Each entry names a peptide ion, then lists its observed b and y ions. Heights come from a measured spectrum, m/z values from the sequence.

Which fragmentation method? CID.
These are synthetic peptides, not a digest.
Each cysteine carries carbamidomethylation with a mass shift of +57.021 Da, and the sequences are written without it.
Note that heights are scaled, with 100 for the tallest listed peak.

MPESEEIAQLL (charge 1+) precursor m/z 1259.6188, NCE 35
1128.524 <100.0> b10
1128.578 <100.0> y10
1015.440 <54.9> b9
816.344 <21.5> b7
887.382 <17.8> b8
703.260 <10.1> b6
902.483 <8.2> y8
686.408 <4.1> y6
574.218 <2.4> b5
815.451 <2.3> y7
557.366 <1.2> y5
445.175 <0.7> b4
1031.526 <0.6> y9
358.143 <0.4> b3
444.282 <0.3> y4
373.245 <0.1> y3

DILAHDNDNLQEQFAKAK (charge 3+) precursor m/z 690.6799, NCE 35
864.919 <100.0> y15^2+
921.461 <71.3> y16^2+
821.452 <48.5> y7
588.822 <40.3> y10^2+
760.871 <33.3> y13^2+
1008.438 <26.6> b9
561.265 <23.4> b10^2+
342.202 <19.1> b3
894.395 <18.6> b8
962.463 <17.9> b17^2+
949.510 <16.4> y8
564.350 <16.1> y5
229.118 <14.5> b2
665.325 <12.5> b6
1121.522 <11.2> b10
550.298 <8.1> b5
531.801 <8.1> y9^2+
703.357 <8.0> y12^2+
413.239 <7.5> b4
417.282 <7.4> y4
646.336 <7.3> y11^2+
1249.581 <6.5> b11
346.245 <5.7> y3
346.708 <5.7> y6^2+
504.723 <4.8> b9^2+
779.368 <4.4> b7
475.259 <4.1> y8^2+
827.379 <3.8> b14^2+
625.294 <3.8> b11^2+
926.945 <3.5> b16^2+
218.150 <3.1> y2
862.897 <2.7> b15^2+
1378.623 <2.5> b12
753.845 <2.5> b13^2+
1176.637 <2.3> y10
978.003 <2.2> y17^2+
1062.594 <2.1> y9
209.145 <1.9> y4^2+
411.229 <1.8> y7^2+
1653.750 <1.4> b14
1405.707 <0.6> y12
1506.682 <0.4> b13
1520.734 <0.3> y13

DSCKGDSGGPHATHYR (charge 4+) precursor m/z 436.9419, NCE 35
514.900 <100.0> y14^3+
361.509 <33.0> y10^3+
418.859 <30.2> y12^3+
541.760 <27.5> y10^2+
498.244 <25.3> y9^2+
404.151 <16.7> b8^2+
543.911 <16.3> y15^3+
175.119 <12.3> y1
461.557 <11.8> y13^3+
469.733 <10.8> y8^2+
469.862 <10.8> b14^3+
332.498 <10.2> y9^3+
399.851 <7.2> y11^3+
203.066 <7.0> b2
663.240 <6.6> b6
576.289 <5.9> y4
392.696 <5.3> y6^2+
366.814 <4.7> b11^3+
313.491 <4.7> y8^3+
548.213 <4.1> b5
375.640 <4.0> b7^2+
338.182 <3.7> y2
390.493 <3.3> b12^3+
627.784 <3.1> y12^2+
324.167 <2.7> y5^2+
524.216 <2.6> b15^3+
294.484 <2.5> y7^3+
647.326 <2.5> y5
441.222 <2.4> y7^2+
599.273 <2.0> y11^2+
363.097 <1.9> b3
549.717 <1.7> b11^2+
262.133 <1.6> y6^3+
274.610 <1.6> b5^2+
475.241 <1.5> y3
246.100 <1.1> b4^2+
750.272 <0.8> b7
481.188 <0.8> b10^2+
704.289 <0.7> b14^2+
864.315 <0.6> b9
635.759 <0.5> b13^2+
159.085 <0.5> y3^3+
192.768 <0.3> y4^3+
771.847 <0.3> y14^2+
784.385 <0.2> y6
691.832 <0.2> y13^2+
1082.513 <0.1> y10
961.368 <0.1> b10
432.661 <0.1> b9^2+
938.459 <0.1> y8
1197.540 <0.1> y11

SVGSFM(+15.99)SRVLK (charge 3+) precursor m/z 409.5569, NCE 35
520.781 <100.0> y9^2+
187.108 <8.0> b2
492.271 <1.6> y8^2+
448.755 <1.0> y7^2+
570.316 <0.6> y10^2+
515.366 <0.4> y4
244.129 <0.3> b3
375.221 <0.2> y6^2+
434.703 <0.2> b8^2+
331.161 <0.2> b4
147.113 <0.1> y1
359.265 <0.1> y3
260.197 <0.1> y2
602.398 <0.1> y5
301.703 <0.1> y5^2+
258.187 <0.1> y4^2+
625.265 <0.1> b6
896.502 <0.1> y7
712.297 <0.1> b7
868.398 <0.1> b8
967.467 <0.1> b9

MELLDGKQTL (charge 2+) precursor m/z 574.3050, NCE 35
508.758 <100.0> b9^2+
508.785 <100.0> y9^2+
661.352 <73.4> y6
374.174 <59.8> b3
887.520 <55.5> y8
261.090 <49.1> b2
774.436 <48.3> y7
546.325 <44.7> y5
487.258 <40.3> b4
915.460 <36.0> b8
602.285 <32.5> b5
233.150 <27.6> y2
1016.508 <23.4> b9
1016.562 <23.4> y9
787.402 <8.8> b7
489.303 <7.8> y4
444.263 <7.3> y8^2+
659.307 <4.8> b6
361.208 <3.0> y3
458.234 <3.0> b8^2+
387.721 <0.5> y7^2+
394.205 <0.3> b7^2+
331.179 <0.2> y6^2+

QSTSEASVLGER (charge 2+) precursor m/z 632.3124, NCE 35
474.243 <100.0> y9^2+
474.267 <100.0> y4
731.405 <93.9> y7
361.183 <93.8> y3
660.367 <88.1> y6
573.336 <36.4> y5
860.447 <26.9> y8
1048.527 <25.0> y10
947.479 <23.0> y9
604.257 <14.9> b6
903.442 <12.3> b9
533.220 <8.4> b5
524.767 <7.2> y10^2+
304.162 <7.1> y2
790.358 <6.9> b8
216.098 <5.8> b2
568.283 <4.4> y11^2+
1089.506 <4.3> b11
404.178 <3.3> b4
1135.559 <3.1> y11
317.146 <2.8> b3
691.289 <2.1> b7
430.727 <1.2> y8^2+
960.463 <1.1> b10
366.206 <0.7> y7^2+

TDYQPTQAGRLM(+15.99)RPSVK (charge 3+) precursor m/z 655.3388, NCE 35
728.906 <100.0> y13^2+
874.467 <20.1> y15^2+
792.936 <16.5> y14^2+
508.204 <4.7> b4
380.145 <3.6> b3
909.452 <2.4> b16^2+
931.981 <2.2> y16^2+
565.827 <2.2> y10^2+
530.308 <1.6> y9^2+
217.082 <1.5> b2
680.380 <1.1> y12^2+
616.307 <0.9> b11^2+
501.797 <0.7> y8^2+
834.363 <0.5> b7
605.257 <0.5> b5
846.487 <0.4> y7
905.400 <0.4> b8
962.421 <0.3> b9
246.181 <0.2> y2
816.402 <0.2> b14^2+
733.403 <0.2> y6
859.918 <0.2> b15^2+
430.266 <0.1> y4
559.765 <0.1> b10^2+
586.367 <0.1> y5
1059.609 <0.1> y9
293.687 <0.1> y5^2+
1118.522 <0.1> b10

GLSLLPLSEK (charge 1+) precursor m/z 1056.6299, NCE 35
573.324 <100.0> y5
686.408 <10.6> y6
886.524 <9.1> y8
363.187 <6.8> y3
799.492 <4.9> y7
910.524 <3.7> b9
484.313 <3.6> b5
781.482 <2.9> b8
694.450 <2.8> b7
581.366 <2.3> b6
476.271 <1.5> y4
371.229 <1.5> b4
999.608 <0.4> y9

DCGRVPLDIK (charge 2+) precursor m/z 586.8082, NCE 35
913.420 <100.0> b8
529.295 <64.0> y9^2+
260.197 <36.2> y2
1026.504 <14.4> b9
798.393 <13.3> b7
457.213 <4.9> b8^2+
489.187 <4.1> b4
375.224 <2.2> y3
897.552 <1.8> y8
513.755 <1.8> b9^2+
684.429 <1.7> y6
449.279 <1.4> y8^2+
399.700 <0.7> b7^2+
276.065 <0.7> b2
685.309 <0.6> b6
488.308 <0.3> y4
343.158 <0.3> b6^2+
294.632 <0.1> b5^2+
588.256 <0.1> b5
333.086 <0.1> b3

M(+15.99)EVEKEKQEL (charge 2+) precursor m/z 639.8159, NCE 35
574.269 <100.0> b9^2+
376.154 <53.7> b3
903.478 <40.6> y7
890.429 <40.1> b7
1002.547 <39.1> y8
509.747 <38.6> b8^2+
774.436 <35.0> y6
277.085 <29.3> b2
517.298 <26.6> y4
762.334 <23.1> b6
505.196 <21.9> b4
501.777 <20.9> y8^2+
1018.487 <16.9> b8
389.203 <8.5> y3
566.298 <7.3> y9^2+
445.718 <6.6> b7^2+
646.341 <5.9> y5
261.145 <3.1> y2
1131.589 <2.5> y9
452.243 <1.2> y7^2+
387.721 <1.1> y6^2+
633.291 <0.8> b5
1147.530 <0.7> b9
381.671 <0.1> b6^2+

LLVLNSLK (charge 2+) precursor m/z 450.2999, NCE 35
673.424 <100.0> y6
227.175 <37.3> b2
574.356 <23.4> y5
326.244 <8.7> b3
461.272 <6.2> y4
786.508 <4.2> y7
337.216 <2.9> y6^2+
439.328 <2.3> b4
393.758 <1.3> y7^2+
347.229 <0.9> y3
147.113 <0.6> y1
753.487 <0.5> b7
553.371 <0.5> b5
260.197 <0.4> y2
640.403 <0.3> b6
231.140 <0.1> y4^2+

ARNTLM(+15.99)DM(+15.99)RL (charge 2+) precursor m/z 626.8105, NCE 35
818.383 <100.0> b7
435.238 <92.6> y3
561.263 <13.6> b9^2+
556.320 <3.7> b5
1025.475 <2.3> y8
703.356 <2.2> b6
697.301 <1.8> y5
550.265 <1.7> y4
342.188 <1.5> b3
965.418 <1.3> b8
443.236 <1.3> b4
591.292 <1.2> y9^2+
228.146 <1.2> b2
288.203 <1.1> y2
810.385 <0.9> y6
911.432 <0.9> y7
513.241 <0.5> y8^2+
352.181 <0.5> b6^2+
1121.519 <0.1> b9
405.696 <0.1> y6^2+

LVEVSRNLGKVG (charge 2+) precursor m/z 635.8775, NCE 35
598.362 <100.0> b11^2+
968.552 <19.0> b9
911.531 <17.6> b8
548.827 <15.7> b10^2+
529.801 <14.1> y10^2+
1058.595 <7.6> y10
830.484 <7.0> y8
1096.647 <5.2> b10
929.553 <4.8> y9
342.202 <4.6> b3
579.336 <4.4> y11^2+
213.160 <4.2> b2
465.280 <3.7> y9^2+
798.447 <3.4> b7
360.224 <2.7> y4
684.404 <2.1> b6
743.452 <1.8> y7
441.271 <1.8> b4
303.203 <1.6> y3
528.303 <1.1> b5
587.351 <1.0> y6
473.308 <1.0> y5
456.269 <0.7> b8^2+
484.780 <0.6> b9^2+
415.746 <0.4> y8^2+
399.727 <0.1> b7^2+
1157.664 <0.1> y11
1195.716 <0.1> b11
294.179 <0.1> y6^2+

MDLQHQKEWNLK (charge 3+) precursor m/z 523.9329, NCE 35
719.875 <100.0> y11^2+
662.362 <62.6> y10^2+
541.791 <14.9> y8^2+
247.075 <9.8> b2
712.343 <8.3> b11^2+
605.820 <7.2> y9^2+
488.217 <5.4> b4
560.319 <5.2> y4
689.362 <5.2> y5
505.740 <4.1> b8^2+
473.261 <4.1> y7^2+
625.276 <3.9> b5
409.232 <3.0> y6^2+
360.159 <2.4> b3
655.801 <2.2> b10^2+
753.335 <2.0> b6
377.171 <1.3> b6^2+
817.457 <1.3> y6
374.240 <0.9> y3
260.197 <0.7> y2
945.515 <0.7> y7
881.430 <0.6> b7
1082.574 <0.5> y8
345.184 <0.2> y5^2+
1010.472 <0.1> b8
1210.633 <0.1> y9
147.113 <0.1> y1
1196.552 <0.1> b9